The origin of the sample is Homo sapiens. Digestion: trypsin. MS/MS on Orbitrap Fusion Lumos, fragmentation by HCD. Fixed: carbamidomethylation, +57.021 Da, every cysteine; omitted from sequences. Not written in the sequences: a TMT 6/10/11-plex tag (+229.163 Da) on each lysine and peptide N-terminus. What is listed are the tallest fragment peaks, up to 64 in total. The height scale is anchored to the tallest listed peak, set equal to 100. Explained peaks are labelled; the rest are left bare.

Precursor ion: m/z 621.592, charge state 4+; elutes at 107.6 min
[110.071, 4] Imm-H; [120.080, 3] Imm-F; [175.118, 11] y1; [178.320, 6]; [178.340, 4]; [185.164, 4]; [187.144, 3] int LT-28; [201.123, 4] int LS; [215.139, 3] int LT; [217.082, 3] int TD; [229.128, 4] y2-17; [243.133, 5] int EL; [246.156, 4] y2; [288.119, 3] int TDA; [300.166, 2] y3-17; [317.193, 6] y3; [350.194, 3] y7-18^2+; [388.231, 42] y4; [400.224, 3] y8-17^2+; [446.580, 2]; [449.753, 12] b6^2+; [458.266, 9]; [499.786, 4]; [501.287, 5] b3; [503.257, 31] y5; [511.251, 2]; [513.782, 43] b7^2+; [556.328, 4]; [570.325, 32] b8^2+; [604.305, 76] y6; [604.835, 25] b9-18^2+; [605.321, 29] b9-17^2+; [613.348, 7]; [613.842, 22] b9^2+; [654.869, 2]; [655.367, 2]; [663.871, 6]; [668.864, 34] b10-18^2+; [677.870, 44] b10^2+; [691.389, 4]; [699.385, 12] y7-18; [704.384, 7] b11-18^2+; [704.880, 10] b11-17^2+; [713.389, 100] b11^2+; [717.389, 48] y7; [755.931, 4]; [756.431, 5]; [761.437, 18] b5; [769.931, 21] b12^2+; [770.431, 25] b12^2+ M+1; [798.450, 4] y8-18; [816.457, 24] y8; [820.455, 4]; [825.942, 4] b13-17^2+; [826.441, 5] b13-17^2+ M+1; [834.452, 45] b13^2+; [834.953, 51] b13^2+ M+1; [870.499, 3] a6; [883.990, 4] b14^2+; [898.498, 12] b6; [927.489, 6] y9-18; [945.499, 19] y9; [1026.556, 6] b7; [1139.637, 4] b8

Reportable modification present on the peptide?
None to report.

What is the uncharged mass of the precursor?
2482.339 Da, i.e. (m/z − 1.00728) × 4.

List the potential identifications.
* AAELFHQLSQALEVLTDAAAR, 99%

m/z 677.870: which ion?
For m/z 677.870, the assignment is b10^2+: the first 10 residues (AAELFHQLSQ), charge 2+.

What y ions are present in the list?
y1, y2, y3, y4, y5, y6, y7, y8 and y9.